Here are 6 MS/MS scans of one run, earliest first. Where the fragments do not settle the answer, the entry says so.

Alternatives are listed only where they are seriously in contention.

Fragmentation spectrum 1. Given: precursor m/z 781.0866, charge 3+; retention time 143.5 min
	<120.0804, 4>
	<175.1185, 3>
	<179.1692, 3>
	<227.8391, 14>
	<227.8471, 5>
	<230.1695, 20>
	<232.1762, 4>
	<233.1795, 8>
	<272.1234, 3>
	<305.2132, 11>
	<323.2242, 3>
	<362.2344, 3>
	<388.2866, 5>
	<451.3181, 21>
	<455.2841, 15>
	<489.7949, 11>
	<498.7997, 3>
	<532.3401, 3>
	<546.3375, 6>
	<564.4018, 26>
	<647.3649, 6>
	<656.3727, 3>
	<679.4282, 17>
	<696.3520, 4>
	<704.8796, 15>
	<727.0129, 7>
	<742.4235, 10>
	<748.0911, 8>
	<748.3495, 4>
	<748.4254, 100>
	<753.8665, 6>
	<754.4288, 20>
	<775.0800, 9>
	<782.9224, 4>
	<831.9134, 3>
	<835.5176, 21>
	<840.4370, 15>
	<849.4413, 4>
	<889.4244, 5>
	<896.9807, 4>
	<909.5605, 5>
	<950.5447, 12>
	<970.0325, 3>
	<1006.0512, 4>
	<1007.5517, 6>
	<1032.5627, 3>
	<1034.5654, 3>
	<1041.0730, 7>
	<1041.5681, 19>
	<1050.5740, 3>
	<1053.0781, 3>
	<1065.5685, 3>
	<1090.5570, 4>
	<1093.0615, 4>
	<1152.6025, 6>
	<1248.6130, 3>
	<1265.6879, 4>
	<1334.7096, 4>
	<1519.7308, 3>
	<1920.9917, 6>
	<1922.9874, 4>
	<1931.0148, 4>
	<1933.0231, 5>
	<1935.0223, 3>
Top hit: [TMTpro]-GK[TMTpro]DS[Phospho]LSDDGVDLK[TMTpro]
Assignment confidence: near certain
Identified fragments:
ion	m/z
y1+ +K[TMTpro]	451.3181
y2+ +L	564.4018
y3+ +D	679.4282
y5+ +GV	835.5176
y6+ +D	950.5447
y7+ +D	1065.5685
y8+ +S	1152.6025
y9+ +L	1265.6879
b1+ +[TMTpro]-G	362.2344
b3+ +K[TMTpro]D	909.5605
b3++	455.2841
b7++	696.3520
b8++ +D	753.8665
b10++ +GV	831.9134
b11++ +D	889.4244
y10-H3PO4+	1334.7096
b4-H3PO4++	489.7949
b5-H3PO4++	546.3375
b7-H3PO4++	647.3649
b8-H3PO4++	704.8796
b10-H3PO4++	782.9224
b11-H3PO4++	840.4370
b12-H3PO4++	896.9807
prec-H3PO4+++	748.4254
prec-H2O+++	775.0800
internal DGV	272.1234
tag ion	305.2132

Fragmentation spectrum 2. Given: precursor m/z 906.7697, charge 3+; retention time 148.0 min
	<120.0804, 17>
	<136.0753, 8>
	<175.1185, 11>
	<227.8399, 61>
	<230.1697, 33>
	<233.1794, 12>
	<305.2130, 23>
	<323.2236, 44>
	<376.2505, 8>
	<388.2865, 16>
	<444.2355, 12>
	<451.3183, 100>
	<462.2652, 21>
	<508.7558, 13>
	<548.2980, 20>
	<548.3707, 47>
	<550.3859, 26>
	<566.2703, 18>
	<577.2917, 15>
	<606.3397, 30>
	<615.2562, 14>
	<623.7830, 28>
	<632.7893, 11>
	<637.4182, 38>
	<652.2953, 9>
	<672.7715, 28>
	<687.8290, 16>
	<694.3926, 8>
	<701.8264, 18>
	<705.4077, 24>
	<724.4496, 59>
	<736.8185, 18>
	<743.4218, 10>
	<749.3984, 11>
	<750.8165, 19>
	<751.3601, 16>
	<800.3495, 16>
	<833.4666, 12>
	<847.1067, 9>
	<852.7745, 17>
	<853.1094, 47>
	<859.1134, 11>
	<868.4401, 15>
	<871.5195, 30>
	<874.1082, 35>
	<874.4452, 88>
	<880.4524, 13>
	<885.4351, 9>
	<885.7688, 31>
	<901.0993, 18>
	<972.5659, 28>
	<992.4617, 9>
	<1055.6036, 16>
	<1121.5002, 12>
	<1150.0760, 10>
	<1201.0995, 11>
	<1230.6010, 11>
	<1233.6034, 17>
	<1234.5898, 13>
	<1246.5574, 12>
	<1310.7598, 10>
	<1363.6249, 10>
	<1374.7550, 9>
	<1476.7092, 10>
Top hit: [TMTpro]-AGDRNS[Phospho]EDDGVVM[Oxidation]TFSSVK[TMTpro]
Assignment confidence: near certain
Identified fragments:
ion	m/z
y1+ +K[TMTpro]	451.3183
y2+ +V	550.3859
y3+ +S	637.4182
y4+ +S	724.4496
y5+ +F	871.5195
y6+ +T	972.5659
y10+	1374.7550
b1+ +[TMTpro]-A	376.2505
b3+ +GD	548.2980
b8++	615.2562
b9++ +D	672.7715
b11++ +GV	750.8165
b12++ +V	800.3495
y7-CH4SO+	1055.6036
y10-CH4SO+	1310.7598
b6-H3PO4++	444.2355
b7-H3PO4++	508.7558
b8-H3PO4++	566.2703
b9-H3PO4+	1246.5574
b9-H3PO4++	623.7830
b10-H3PO4++	652.2953
b11-H3PO4++	701.8264
b12-H3PO4++	751.3601
prec-H3PO4+++	874.1082
prec-CH4SO+++	885.4351
prec-NH3+++	901.0993
imm(F)	120.0804
tag ion	305.2130
prec-H3PO4+++ 13C	874.4452

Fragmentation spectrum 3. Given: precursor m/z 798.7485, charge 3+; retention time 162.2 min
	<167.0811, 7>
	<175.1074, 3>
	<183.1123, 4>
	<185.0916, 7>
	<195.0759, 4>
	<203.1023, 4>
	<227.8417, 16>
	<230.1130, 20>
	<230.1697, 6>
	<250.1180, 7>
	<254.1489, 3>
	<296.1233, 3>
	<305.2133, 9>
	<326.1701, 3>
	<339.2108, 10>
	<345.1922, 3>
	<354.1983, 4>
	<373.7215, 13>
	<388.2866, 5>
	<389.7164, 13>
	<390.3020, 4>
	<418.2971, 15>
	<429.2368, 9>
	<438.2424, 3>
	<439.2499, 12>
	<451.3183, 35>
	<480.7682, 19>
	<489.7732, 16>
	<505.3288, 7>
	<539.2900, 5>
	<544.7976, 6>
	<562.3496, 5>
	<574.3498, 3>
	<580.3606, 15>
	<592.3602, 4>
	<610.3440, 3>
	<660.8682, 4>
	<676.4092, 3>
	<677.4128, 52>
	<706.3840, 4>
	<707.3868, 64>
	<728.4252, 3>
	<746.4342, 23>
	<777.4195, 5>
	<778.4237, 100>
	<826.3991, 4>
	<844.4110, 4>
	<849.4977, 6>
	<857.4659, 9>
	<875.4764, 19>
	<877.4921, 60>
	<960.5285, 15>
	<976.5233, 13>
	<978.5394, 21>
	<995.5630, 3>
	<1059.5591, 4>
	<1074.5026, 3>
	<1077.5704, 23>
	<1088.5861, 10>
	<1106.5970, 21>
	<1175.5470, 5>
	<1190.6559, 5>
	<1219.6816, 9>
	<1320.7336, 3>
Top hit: [TMTpro]-LSSDAVTQITTES[Phospho]PEK[TMTpro]
Assignment confidence: near certain
Identified fragments:
ion	m/z
y1+ +K[TMTpro]	451.3183
y2+ +E	580.3606
y3+ +P	677.4128
y3++	339.2108
y4+ +S[Phospho]	844.4110
y6+ +TE	1074.5026
y7+ +T	1175.5470
b1+ +[TMTpro]-L	418.2971
b2+ +S	505.3288
b3+ +S	592.3602
b4+ +D	707.3868
b5+ +A	778.4237
b6+ +V	877.4921
b7+ +T	978.5394
b8+ +Q	1106.5970
b9+ +I	1219.6816
b10+ +T	1320.7336
y2-H2O+	562.3496
y4-H3PO4+	746.4342
y4-H2O+	826.3991
y4-H3PO4++	373.7215
y5-H3PO4+	875.4764
y5-H3PO4++	438.2424
y6-H3PO4+	976.5233
y7-H3PO4+	1077.5704
y7-H3PO4++	539.2900
y8-H3PO4+	1190.6559
b3-H2O+	574.3498
b7-H2O+	960.5285
b8-H2O+	1088.5861
a1+	390.3020
a6+	849.4977
internal TT-CO	175.1074
internal TT-H2O	185.0916
internal TT	203.1023
internal TQ	230.1130
tag ion	305.2133

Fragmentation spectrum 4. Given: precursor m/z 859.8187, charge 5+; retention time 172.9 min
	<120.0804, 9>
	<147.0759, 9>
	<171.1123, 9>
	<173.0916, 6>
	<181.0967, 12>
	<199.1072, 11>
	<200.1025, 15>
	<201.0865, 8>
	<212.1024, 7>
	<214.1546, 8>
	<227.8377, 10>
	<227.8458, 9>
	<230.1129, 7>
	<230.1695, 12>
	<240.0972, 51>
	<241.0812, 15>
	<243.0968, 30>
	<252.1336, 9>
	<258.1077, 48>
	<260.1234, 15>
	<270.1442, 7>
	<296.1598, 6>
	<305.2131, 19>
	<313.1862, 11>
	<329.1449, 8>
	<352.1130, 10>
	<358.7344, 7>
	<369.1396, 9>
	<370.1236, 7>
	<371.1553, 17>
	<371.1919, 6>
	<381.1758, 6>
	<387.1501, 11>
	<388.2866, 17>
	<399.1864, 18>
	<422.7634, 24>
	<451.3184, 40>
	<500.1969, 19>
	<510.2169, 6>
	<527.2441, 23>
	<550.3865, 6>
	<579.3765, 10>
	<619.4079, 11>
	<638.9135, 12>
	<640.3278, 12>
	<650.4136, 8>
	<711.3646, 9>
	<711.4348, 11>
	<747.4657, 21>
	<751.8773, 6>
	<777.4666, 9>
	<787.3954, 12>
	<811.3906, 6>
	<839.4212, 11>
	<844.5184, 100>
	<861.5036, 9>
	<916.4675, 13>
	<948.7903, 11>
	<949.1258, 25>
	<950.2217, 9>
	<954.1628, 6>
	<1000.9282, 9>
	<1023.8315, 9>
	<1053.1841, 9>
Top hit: [Acetyl]-AEQEPTAEQLAQIAAENEEDEHS[Phospho]VNYK[TMTpro]PPAQK[TMTpro]
Assignment confidence: toss-up
Also possible: [Acetyl]-AEQEPT[Phospho]AEQLAQIAAENEEDEHSVNYK[TMTpro]PPAQK[TMTpro] [long shot]
Identified fragments (first sequence):
ion	m/z
y1+ +K[TMTpro]	451.3184
y2+ +Q	579.3765
y3+ +A	650.4136
y4+ +P	747.4657
y5+ +P	844.5184
y5++	422.7634
y6++ +K[TMTpro]	638.9135
y8++ +NY	777.4666
y19+++	948.7903
b2+ +[Acetyl]-AE	243.0968
b3+ +Q	371.1553
b4+ +E	500.1969
y10-H3PO4++	861.5036
internal PTA-H2O	252.1336
internal PTA	270.1442
internal QLA	313.1862
internal AEQ	329.1449
internal EQE-H2O	369.1396
internal EQL	371.1919
internal EQE	387.1501
internal EPTA	399.1864
internal PTAEQ	527.2441
internal PTAEQL	640.3278
tag ion	305.2131
y19+++ 13C	949.1258

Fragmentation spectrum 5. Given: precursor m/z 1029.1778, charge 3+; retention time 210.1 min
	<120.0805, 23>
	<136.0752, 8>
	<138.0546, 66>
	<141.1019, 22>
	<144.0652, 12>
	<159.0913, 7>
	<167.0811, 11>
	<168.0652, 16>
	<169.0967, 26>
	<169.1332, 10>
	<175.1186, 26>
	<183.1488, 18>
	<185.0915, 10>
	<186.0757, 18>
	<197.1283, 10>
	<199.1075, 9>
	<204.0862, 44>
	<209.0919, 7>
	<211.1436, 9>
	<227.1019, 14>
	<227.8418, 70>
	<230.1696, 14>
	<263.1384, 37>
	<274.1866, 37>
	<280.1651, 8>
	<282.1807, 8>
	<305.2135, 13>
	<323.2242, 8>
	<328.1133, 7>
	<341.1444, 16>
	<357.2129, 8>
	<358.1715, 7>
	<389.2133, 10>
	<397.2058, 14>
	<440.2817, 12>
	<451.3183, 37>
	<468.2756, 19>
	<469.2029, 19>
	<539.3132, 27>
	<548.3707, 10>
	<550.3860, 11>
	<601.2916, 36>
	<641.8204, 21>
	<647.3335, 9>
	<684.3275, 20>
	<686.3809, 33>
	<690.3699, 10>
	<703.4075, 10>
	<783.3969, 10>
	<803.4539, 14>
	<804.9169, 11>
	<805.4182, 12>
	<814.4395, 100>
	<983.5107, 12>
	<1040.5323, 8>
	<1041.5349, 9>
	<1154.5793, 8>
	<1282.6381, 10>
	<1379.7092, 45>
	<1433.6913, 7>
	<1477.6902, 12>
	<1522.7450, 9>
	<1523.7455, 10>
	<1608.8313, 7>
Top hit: [TMTpro]-YAFQPENQINVPALDTVVT[Phospho]PDDVR
Assignment confidence: near certain
Identified fragments:
ion	m/z
y1+ +R	175.1186
y2+ +V	274.1866
y3+ +D	389.2133
y5+ +PD	601.2916
y13+	1477.6902
b1+ +[TMTpro]-Y	468.2756
b2+ +A	539.3132
b3+ +F	686.3809
b4+ +Q	814.4395
b6+ +PE	1040.5323
b7+ +N	1154.5793
b8+ +Q	1282.6381
b11+ +INV	1608.8313
y6-H3PO4+	684.3275
y7-H3PO4+	783.3969
y9-H3PO4+	983.5107
y13-H3PO4+	1379.7092
a1+	440.2817
internal PA-CO	141.1019
internal PA	169.0967
internal VP-CO	169.1332
internal VP	197.1283
internal PE-CO	199.1075
internal PE-H2O	209.0919
internal PE	227.1019
internal PAL	282.1807
internal PDD	328.1133
internal PEN	341.1444
internal PALD	397.2058
internal QPEN	469.2029
imm(F)	120.0805
imm(Y)	136.0752
tag ion	305.2135
b6+ 13C	1041.5349

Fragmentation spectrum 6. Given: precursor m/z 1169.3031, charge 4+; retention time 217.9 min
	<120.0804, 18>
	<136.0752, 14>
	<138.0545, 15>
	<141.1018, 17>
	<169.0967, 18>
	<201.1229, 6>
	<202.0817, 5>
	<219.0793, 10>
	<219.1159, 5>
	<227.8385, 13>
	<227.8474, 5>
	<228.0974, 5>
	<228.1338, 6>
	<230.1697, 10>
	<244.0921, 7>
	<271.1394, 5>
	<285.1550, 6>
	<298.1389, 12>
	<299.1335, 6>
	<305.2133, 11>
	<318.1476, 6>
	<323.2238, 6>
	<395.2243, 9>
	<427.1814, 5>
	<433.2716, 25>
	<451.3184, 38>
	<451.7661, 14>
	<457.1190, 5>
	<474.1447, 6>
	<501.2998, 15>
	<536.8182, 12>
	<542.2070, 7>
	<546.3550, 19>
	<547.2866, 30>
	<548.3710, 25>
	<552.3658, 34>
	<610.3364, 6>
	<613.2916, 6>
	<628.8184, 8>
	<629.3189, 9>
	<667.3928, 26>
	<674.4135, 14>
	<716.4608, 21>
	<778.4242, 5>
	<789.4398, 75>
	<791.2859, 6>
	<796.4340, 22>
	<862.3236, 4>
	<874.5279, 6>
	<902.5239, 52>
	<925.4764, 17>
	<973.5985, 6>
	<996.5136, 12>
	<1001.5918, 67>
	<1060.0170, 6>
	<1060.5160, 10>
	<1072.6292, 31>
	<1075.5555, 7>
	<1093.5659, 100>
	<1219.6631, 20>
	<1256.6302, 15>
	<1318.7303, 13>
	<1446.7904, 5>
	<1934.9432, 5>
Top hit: [TMTpro]-QLQDLVAM[Oxidation]VQDDDAAQGVIS[Phospho]ASASNLDDFYPAEEDTK[TMTpro]
Assignment confidence: long shot
Also possible: [TMTpro]-QLQDLVAM[Oxidation]VQDDDAAQGVISAS[Phospho]ASNLDDFYPAEEDTK[TMTpro] [long shot]; [TMTpro]-QLQDLVAM[Oxidation]VQDDDAAQGVISASAS[Phospho]NLDDFYPAEEDTK[TMTpro] [long shot]
Identified fragments (first sequence):
ion	m/z
y1+ +K[TMTpro]	451.3184
y2+ +T	552.3658
y3+ +D	667.3928
y4+ +E	796.4340
y5+ +E	925.4764
y6+ +A	996.5136
y7+ +P	1093.5659
y7++	547.2866
y8+ +Y	1256.6302
y8++	628.8184
b1+ +[TMTpro]-Q	433.2716
b2+ +L	546.3550
b3+ +Q	674.4135
b4+ +D	789.4398
b5+ +L	902.5239
b6+ +V	1001.5918
b7+ +A	1072.6292
b8+ +M[Oxidation]	1219.6631
b9+ +V	1318.7303
b10+ +Q	1446.7904
y4-H2O+	778.4242
y7-H2O+	1075.5555
a5+	874.5279
a6+	973.5985
internal PA-CO	141.1018
internal PA	169.0967
internal SN	202.0817
internal AM[Oxidation]	219.0793
internal VQ	228.1338
internal QD	244.0921
internal AAQ	271.1394
internal QGV	285.1550
internal PAE	298.1389
internal VAM[Oxidation]	318.1476
internal PAEE	427.1814
internal QDDD	474.1447
internal PAEED	542.2070
imm(F)	120.0804
imm(Y)	136.0752
tag ion	305.2133
y8++ 13C	629.3189

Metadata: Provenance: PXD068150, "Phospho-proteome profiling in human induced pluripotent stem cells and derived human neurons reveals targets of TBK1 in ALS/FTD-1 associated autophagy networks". Derived from Homo sapiens. Cell pellets lysed in guanidine HCl, reduced, alkylated, LysC/trypsin digested, TMTpro 18-plex labelled and pooled; TiO2 phosphopeptide enrichment with flow-through kept; high-pH reversed-phase fractionation; Orbitrap LC-MS/MS with HCD MS2. Recorded for this sample: method: TMTpro 18-plex, Orbitrap HCD MS2. Cleaved with trypsin. The peptide ions were fragmented by HCD.